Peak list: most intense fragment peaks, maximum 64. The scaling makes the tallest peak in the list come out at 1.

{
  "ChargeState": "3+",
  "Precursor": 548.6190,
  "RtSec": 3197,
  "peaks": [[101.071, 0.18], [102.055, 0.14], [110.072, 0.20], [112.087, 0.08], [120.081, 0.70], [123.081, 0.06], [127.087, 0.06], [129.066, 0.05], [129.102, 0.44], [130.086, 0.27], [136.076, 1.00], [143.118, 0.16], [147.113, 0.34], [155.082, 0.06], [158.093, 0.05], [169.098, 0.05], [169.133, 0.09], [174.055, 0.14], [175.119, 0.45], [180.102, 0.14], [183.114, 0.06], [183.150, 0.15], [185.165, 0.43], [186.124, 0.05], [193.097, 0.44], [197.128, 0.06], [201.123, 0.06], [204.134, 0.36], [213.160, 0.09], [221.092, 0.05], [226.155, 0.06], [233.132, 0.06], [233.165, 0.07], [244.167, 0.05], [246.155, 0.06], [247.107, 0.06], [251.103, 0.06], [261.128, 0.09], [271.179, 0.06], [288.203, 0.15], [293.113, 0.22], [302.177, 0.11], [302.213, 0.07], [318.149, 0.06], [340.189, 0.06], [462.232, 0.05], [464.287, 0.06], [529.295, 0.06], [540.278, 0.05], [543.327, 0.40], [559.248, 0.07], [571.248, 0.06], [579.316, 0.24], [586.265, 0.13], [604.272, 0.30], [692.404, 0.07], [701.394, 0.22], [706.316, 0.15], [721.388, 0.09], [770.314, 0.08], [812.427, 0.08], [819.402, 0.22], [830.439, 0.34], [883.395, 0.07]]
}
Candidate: M[+15.9949]LGATNPLESAPGTIR
Confidence: 0.99
Modified residues: oxidation on M1
Molecular formula: C69H118N20O24S
Calculated mass: 1642.8349 Da
Mass error: +0.2 ppm
Explained intensity: 27%
Bond coverage: 8 of 15
Species: Phaeodactylum tricornutum
Neutral mass: 1642.835 Da
Order taken from the database: M1-L2, A4-N6, P7-L8, S10-A11, P12-T14
Labelled peaks: 102.06 immonium E; 112.09 immonium R-NH3; 158.09 y1-NH3; 175.12 y1; 186.12 y3-H2O²⁺; 197.13 b2-CH4SO; 233.13 a2; 261.13 b2; 271.18 y2-NH3; 288.20 y2; 318.15 b3; 340.19 int(PLE); 540.28 b6-CH4SO; 543.33 y5; 586.27 b6-H2O; 604.27 b6; 701.39 y7; 812.43 y8-H2O; 830.44 y8

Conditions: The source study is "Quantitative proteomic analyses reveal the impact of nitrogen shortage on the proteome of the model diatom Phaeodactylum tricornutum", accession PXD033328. The sample is from Phaeodactylum tricornutum. Sample details: strain: Pt1 CCMP2561; material: cells; time: 7 days. Enzyme: trypsin. For these measurements the instrument was Q Exactive HF and fragmentation was done by HCD.